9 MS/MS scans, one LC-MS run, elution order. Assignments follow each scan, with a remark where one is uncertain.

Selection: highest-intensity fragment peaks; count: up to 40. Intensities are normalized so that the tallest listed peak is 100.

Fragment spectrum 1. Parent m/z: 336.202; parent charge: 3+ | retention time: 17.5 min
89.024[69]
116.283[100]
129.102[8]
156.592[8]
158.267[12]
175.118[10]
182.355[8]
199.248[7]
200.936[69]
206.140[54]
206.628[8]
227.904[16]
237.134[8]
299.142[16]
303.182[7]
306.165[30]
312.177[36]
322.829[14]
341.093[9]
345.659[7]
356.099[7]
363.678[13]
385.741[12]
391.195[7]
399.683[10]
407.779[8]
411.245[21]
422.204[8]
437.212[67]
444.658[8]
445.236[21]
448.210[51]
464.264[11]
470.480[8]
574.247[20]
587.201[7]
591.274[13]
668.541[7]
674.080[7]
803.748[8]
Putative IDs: no confident match

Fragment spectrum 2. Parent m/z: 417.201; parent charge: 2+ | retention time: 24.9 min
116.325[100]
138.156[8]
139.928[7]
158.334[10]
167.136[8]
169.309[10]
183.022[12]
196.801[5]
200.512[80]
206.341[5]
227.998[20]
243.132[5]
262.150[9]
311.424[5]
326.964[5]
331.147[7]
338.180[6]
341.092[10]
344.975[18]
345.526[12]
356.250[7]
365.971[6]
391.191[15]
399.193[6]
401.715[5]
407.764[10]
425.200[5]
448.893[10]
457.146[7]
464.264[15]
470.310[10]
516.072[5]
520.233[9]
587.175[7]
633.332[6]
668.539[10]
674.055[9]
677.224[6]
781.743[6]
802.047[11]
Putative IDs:
1) EALEQ(+0.98)SR [favoured]
Ion assignments: 262.150 y2 | 391.191 y3 | 425.200 b4-H2O | 520.233 y4 | 633.332 y5

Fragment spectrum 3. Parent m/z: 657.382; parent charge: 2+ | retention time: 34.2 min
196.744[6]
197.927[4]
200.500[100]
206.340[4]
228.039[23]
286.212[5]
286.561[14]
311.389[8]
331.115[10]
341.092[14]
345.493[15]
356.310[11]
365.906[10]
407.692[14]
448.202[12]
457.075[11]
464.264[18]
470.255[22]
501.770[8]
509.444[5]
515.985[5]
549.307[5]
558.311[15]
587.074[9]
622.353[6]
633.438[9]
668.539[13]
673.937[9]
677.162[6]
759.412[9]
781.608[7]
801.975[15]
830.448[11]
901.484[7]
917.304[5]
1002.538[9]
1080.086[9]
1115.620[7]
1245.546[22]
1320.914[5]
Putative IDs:
1) VVLTAAHYVAAAK [secure]
PTMs: none | Formula: C61H100N16O16 | Calculated monoisotopic mass: 1312.7503 Da | Cleavage: one end was not made by the enzyme
Ion assignments: 501.770 y10^2+ | 549.307 y11-H2O^2+ | 558.311 y11^2+ | 622.353 y6 | 759.412 y7 | 830.448 y8 | 901.484 y9 | 1002.538 y10 | 1115.620 y11

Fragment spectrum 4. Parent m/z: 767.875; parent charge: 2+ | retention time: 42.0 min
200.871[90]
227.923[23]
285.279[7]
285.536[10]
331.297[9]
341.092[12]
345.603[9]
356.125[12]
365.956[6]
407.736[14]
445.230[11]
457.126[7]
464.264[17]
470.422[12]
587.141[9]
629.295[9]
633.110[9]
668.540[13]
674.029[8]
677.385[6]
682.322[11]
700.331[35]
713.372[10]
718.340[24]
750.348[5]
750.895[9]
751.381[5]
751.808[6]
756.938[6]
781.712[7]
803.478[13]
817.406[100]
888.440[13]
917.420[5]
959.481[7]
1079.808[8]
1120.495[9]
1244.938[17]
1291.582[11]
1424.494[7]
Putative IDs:
1) SLTLC[+58.0055]AAPPTYDPK [probable]
Ion assignments: 629.295 b6-H2O | 700.331 b7-H2O | 718.340 b7 | 817.406 y7 | 888.440 y8 | 959.481 y9 | 1120.495 y10 | 1291.582 b12

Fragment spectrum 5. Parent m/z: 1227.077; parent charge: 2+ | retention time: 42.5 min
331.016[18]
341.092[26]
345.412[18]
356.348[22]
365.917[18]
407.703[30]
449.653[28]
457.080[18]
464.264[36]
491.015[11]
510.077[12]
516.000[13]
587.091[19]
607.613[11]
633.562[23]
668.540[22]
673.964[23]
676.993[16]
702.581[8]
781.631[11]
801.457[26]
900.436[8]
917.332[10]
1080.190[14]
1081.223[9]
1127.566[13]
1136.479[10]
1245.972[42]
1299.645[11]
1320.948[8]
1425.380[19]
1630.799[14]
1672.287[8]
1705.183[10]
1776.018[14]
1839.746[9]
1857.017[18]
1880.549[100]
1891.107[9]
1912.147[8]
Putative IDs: unknown

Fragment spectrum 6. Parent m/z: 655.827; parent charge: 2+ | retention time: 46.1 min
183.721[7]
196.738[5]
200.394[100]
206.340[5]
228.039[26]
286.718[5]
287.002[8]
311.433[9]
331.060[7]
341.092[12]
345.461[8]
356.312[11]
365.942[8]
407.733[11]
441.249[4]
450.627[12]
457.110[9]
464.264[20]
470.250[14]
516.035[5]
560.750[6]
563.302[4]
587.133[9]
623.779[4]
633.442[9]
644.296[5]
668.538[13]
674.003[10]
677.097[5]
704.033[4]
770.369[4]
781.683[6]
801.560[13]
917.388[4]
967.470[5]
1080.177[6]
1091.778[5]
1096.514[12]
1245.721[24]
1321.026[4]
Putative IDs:
1) TLEQ(+0.98)QFN(+0.98)SLTK [outside chance]
2) TLEQQ(+0.98)FN(+0.98)SLTK [outside chance]
Positional isomers that this scan does not fully resolve.
Ion assignments, taking the likeliest candidate: 563.302 y5 | 967.470 y8 | 1096.514 y9

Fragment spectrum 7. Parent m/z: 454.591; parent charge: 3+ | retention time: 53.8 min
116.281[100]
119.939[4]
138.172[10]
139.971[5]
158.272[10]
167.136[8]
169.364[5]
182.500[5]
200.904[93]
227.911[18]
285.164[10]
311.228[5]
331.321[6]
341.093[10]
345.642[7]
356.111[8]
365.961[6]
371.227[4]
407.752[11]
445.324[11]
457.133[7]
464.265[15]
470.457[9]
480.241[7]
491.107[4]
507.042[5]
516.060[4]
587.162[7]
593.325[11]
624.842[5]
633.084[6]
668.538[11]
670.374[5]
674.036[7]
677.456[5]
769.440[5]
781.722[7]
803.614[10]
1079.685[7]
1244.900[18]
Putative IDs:
1) LDKLEAVIN(+0.98)AFK [uncertain]
Ion assignments: 480.241 y4 | 593.325 y5 | 624.842 y11^2+ | 670.374 b6 | 769.440 b7

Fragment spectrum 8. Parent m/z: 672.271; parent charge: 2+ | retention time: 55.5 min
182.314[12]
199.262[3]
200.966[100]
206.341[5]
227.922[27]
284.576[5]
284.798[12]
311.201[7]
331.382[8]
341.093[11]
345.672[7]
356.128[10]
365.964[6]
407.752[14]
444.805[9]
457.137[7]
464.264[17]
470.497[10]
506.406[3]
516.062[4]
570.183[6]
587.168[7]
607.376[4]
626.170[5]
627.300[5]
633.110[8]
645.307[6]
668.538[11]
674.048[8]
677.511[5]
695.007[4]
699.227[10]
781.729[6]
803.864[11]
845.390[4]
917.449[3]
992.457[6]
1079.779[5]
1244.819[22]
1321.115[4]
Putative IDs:
1) DLESTVEAFC[+58.0055]GD [favoured]
Ion assignments: 570.183 y5 | 627.300 b6-H2O | 645.307 b6 | 699.227 y6 | 845.390 b8 | 992.457 b9

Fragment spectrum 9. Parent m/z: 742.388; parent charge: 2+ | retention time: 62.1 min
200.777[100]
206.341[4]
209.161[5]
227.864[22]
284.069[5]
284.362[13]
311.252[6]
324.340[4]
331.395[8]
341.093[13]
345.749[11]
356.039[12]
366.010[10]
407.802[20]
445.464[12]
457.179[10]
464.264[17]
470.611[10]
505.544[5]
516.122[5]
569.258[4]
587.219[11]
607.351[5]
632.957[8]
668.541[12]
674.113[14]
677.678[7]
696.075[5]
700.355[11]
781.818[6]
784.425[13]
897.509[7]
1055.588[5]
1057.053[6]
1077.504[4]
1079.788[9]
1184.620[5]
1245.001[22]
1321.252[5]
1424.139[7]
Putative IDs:
1) DAIESAIYDVIFK [probable]
PTMs: none | Formula: C69H106N14O22 | Calculated monoisotopic mass: 1482.7606 Da | Cleavage: one end was not made by the enzyme
Ion assignments: 569.258 b6-H2O | 700.355 b7 | 784.425 y6 | 897.509 y7 | 1055.588 y9 | 1077.504 b10 | 1184.620 y10

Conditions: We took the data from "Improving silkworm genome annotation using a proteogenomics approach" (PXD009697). This one is from Bombyx mori. Proteogenomic reannotation of the silkworm genome using about 9.8 million mass spectra pooled from earlier proteomics analyses of many silkworm tissues (silk glands, gonads, head, brain, endocrine glands, hemolymph, fat body, embryo) of domestic silkworm and posterior silk gland of wild silkworm. Spectra were searched to find new genes, splice variants and corrected gene models. The proteins were cleaved with trypsin. The mass spectrometer used for acquisition was LTQ Orbitrap.